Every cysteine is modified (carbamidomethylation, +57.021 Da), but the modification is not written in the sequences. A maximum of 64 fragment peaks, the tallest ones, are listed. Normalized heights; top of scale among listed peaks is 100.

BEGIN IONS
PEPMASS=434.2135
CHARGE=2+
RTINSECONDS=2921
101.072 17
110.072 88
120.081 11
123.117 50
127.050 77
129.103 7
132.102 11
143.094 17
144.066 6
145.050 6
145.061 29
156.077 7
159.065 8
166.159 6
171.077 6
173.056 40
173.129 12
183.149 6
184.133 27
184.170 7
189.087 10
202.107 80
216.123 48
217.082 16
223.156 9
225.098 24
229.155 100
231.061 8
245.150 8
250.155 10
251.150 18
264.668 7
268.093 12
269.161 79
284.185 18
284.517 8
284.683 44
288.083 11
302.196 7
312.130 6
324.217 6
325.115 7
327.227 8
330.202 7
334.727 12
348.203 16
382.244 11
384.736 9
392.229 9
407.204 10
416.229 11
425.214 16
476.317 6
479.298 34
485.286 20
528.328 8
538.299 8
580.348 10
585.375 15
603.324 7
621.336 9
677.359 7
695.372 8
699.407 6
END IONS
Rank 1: GDDTPLHL 0.99
Elemental formula: C37H58N10O14; Cleavages seen: 6 of 7; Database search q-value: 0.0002; Source protein: Scaffold protein ILK (ILK, Q13418); Protein positions: 66-73; Organism: Homo sapiens; Order not fixed by the main ion series: G1-D2
Assignments: {"110.072": "imm H", "132.102": "y1", "145.061": "a2", "173.056": "b2", "251.150": "y2-H2O", "269.161": "y2", "288.083": "b3", "348.203": "internal-PLH", "382.244": "y3", "479.298": "y4", "580.348": "y5", "677.359": "y6-H2O", "695.372": "y6"}

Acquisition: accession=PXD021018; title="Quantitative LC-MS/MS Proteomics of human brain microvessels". Organism: Homo sapiens. Sample conditions: material: brain microvessels; extract: tryptic peptides (FASP). Enzyme: trypsin. The instrument in this experiment was Q Exactive HF; ions were fragmented by HCD.